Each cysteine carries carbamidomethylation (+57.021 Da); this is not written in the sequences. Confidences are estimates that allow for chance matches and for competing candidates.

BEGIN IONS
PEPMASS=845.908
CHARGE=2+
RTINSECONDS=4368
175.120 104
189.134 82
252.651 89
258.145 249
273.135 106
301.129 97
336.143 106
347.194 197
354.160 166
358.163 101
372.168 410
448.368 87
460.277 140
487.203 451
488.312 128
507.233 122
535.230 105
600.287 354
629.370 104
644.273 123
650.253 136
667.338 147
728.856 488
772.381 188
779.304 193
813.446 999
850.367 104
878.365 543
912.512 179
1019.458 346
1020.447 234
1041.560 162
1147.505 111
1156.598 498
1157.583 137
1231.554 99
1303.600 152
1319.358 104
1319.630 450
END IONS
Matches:
1. FSHYDEVPQQIAEK: confident
Modified residues: none
Elemental formula: C76H111N19O25
Calculated monoisotopic mass: 1689.7999 Da
Cleavages seen: 9 of 13
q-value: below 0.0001
Precursor neutral mass: 1689.801 Da
Peak labels:
258.145  y2-H2O
273.135  int. HY-CO
301.129  int. HY
347.194  y3
354.160  b3-H2O
372.168  b3
460.277  y4
507.233  a4
535.230  b4
650.253  b5
667.338  int. PQQIAE
728.856  y12²⁺
772.381  y13²⁺
779.304  b6
813.446  y7
878.365  b7
912.512  y8
1041.560  y9
1156.598  y10
1231.554  b10
1319.630  y11

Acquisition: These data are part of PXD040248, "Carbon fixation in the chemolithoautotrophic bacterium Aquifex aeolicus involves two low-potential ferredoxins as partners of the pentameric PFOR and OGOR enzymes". Organism: Aquifex aeolicus. The sample: strain: VF5; material: cells; medium: SME mineral medium with thiosulfate under H2/CO2; time: late exponential phase; extract: total protein extract (5% SDS), S-Trap digestion. Proteins were subjected to digestion with trypsin. Setup: Q Exactive, HCD.